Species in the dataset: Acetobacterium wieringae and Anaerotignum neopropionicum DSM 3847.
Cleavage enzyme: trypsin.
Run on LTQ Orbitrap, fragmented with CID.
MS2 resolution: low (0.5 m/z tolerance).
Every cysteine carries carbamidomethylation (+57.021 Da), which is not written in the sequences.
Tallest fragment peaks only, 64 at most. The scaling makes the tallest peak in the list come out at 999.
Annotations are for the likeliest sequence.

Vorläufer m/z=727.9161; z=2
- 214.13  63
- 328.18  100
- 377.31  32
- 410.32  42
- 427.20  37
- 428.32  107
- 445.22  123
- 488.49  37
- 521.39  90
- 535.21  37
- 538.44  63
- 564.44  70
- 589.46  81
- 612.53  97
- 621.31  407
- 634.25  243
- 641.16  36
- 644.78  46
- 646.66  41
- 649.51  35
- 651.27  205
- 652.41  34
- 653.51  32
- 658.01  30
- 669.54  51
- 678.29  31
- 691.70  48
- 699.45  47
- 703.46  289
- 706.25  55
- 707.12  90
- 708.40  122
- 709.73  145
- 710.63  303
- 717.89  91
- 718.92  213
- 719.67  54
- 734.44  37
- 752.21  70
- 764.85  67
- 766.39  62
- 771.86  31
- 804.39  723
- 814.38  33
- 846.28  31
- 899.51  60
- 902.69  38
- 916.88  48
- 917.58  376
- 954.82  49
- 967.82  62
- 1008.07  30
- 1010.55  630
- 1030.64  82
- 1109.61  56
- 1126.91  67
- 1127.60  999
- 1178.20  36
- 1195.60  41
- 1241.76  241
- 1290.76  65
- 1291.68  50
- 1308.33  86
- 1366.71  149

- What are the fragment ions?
  488.49 is y4; 589.46 is y5; 703.46 is y6; 804.39 is y7; 917.58 is y8; 1030.64 is y9; 1127.60 is y10; 564.44 is y10++; 1241.76 is y11; 621.31 is y11++; 214.13 is b2; 328.18 is b3; 538.44 is b5; 651.27 is b6; 1195.60 is b11; 899.51 is y8-H2O; 1109.61 is y10-H2O; 612.53 is y11-H2O++; 521.39 is b5-NH3; 634.25 is b6-NH3; 734.44 is b7-H2O; 1290.76 is b12-H2O; 718.92 is precursor-H2O++; 652.41 is b6 isotope

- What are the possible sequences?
  VNNPILTNTDLLK
Probability: 99%

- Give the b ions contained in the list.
  b2, b3, b5, b6 and b11.

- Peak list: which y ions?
  y4, y5, y6, y7, y8, y9, y10 and y11.

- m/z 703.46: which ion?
  The peak at m/z 703.46 is the ion y6, which here means the last 6 residues (NTDLLK), charge 1+.